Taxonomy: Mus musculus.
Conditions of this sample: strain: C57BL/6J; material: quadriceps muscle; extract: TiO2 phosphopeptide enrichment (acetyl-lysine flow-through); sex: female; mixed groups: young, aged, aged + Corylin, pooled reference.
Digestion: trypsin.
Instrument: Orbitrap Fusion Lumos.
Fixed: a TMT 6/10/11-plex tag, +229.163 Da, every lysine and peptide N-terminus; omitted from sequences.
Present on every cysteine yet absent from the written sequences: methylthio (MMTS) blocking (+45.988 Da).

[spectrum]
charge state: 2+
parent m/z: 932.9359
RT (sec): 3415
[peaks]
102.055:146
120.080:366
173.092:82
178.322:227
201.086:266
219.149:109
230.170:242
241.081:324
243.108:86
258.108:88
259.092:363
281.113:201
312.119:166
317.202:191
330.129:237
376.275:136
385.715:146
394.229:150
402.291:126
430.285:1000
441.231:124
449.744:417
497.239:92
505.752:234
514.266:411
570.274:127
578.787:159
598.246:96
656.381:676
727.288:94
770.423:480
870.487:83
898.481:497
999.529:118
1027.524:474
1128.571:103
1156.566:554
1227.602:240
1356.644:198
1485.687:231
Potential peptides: {"SLPENQEEAEEVFD": "very strong"}
PTMs: only the fixed ones | Chemical formula: C77[13C]4H122N17[15N]O32 | Error: -0.2 ppm | Bond coverage: 11 of 13 | From protein: Caveolae-associated protein 4 (Cavin4, A2AMM0) | Measured neutral mass: 1863.857 Da | Termini: one end was not made by the enzyme | Residues the ladder does not order: P3-E4, F13-D14
Annotated peaks:
| m/z | ion |
|---|---|
| 430.29 | b2 |
| 656.38 | b4 |
| 1156.57 | b8 |
| 898.48 | b6 |
| 770.42 | b5 |
| 1027.52 | b7 |
| 120.08 | imm. F |
| 259.09 | internal EE |
| 241.08 | internal EE-H2O |
| 201.09 | internal EA |
| 230.17 | intact tag |
| 1227.60 | b9 |
| 330.13 | internal EEA |
| 1485.69 | b11 |
| 281.11 | y2 |
| 1356.64 | b10 |
| 317.20 | b1 |
| 312.12 | internal EEA-H2O |
| 102.06 | imm. E |
| 402.29 | a2 |
| 999.53 | a7 |
| 1128.57 | a8 |
| 598.25 | internal PENQE |
| 727.29 | internal PENQEE |
| 258.11 | internal QE |
| 243.11 | internal NQ |
| 870.49 | a6 |
| 173.09 | internal EA-CO |